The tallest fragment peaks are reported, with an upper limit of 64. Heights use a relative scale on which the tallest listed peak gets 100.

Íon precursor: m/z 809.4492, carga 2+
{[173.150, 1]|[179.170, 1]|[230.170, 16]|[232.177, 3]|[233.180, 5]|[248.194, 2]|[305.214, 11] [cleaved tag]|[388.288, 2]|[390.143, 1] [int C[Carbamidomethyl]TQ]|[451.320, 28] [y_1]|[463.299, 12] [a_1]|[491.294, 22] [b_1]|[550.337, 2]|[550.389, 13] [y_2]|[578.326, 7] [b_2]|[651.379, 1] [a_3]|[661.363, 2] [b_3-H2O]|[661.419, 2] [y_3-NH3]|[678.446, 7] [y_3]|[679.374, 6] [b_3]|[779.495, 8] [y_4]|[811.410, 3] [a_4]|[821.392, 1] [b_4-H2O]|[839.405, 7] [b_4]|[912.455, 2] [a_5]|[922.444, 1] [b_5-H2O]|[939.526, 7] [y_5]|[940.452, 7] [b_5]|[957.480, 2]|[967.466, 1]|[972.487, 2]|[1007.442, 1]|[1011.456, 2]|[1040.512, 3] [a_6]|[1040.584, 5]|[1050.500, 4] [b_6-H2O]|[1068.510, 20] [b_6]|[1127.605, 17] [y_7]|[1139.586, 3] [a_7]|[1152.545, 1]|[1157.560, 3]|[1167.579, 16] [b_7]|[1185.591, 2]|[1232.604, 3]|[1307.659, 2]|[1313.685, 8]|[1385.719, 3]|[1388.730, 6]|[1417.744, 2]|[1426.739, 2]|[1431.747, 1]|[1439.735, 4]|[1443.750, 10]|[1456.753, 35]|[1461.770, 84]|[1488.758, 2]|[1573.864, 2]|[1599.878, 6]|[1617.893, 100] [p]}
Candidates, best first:
1. [TMTpro]-WSTC[Carbamidomethyl]TQVK[TMTpro] (0.99)
Molecular formula: C59[13C]14H118N14[15N]4O20S | Explained intensity: 59% | From protein: Titin (TTN, A0A9F5I8Y1) | Organism: Python bivittatus | Precursor neutral mass: 1616.884 Da | Order not fixed by the main ion series: none

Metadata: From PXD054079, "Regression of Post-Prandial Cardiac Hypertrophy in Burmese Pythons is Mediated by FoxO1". The sample comes from Python bivittatus. Sample conditions: material: heart ventricle tissue; mixed: pooled feeding timepoints (TMT multiplex). Proteolysis was carried out with trypsin. The measurements were made on Q Exactive HF-X. Fragments with a clear isotope pattern were recalculated as singly charged ions.